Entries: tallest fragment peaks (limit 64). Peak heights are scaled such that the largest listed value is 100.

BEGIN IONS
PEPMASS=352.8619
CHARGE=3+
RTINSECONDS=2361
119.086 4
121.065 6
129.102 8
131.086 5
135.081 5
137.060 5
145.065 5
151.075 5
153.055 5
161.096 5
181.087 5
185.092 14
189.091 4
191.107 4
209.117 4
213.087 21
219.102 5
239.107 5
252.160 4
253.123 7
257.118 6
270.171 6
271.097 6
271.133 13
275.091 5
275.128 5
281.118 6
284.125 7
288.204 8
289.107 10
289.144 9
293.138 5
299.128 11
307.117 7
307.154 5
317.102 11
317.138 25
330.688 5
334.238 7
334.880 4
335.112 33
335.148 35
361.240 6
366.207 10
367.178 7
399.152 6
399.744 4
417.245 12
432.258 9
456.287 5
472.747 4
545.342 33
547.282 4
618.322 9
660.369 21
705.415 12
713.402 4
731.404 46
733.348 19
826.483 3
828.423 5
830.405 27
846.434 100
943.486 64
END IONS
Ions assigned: 288.204 y_2 +RL, 417.245 y_3 +E, 545.342 y_4 +K, 660.369 y_5 +D, 330.688 y_5++, 731.404 y_6 +A, 366.207 y_6++, 846.434 y_7 +D, 943.486 y_8 +P, 713.402 y_6-H2O, 828.423 y_7-H2O, 185.092 internal PD-CO, 213.087 internal PD, 284.125 internal PDA, 399.152 internal PDAD
Top hit: LPDADKERL (firm)
PTMs: none
Monoisotopic mass: 1055.5611 Da
Cleavages seen: 7 of 8
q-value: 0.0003
Organism: Homo sapiens
Precursor neutral mass: 1055.564 Da
Stretches of unproven order: R8-L9

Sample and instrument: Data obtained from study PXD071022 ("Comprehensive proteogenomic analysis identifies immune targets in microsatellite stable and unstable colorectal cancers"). The analysed material came from Homo sapiens. Conditions of this sample: material: primary tumor tissue (rectum); clinical group: rectum adenocarcinoma; extract: HLA class I peptides (W6/32 immunoprecipitation). The analysis was done without digesting the sample with a protease. What were the spectra measured on? Orbitrap Ascend.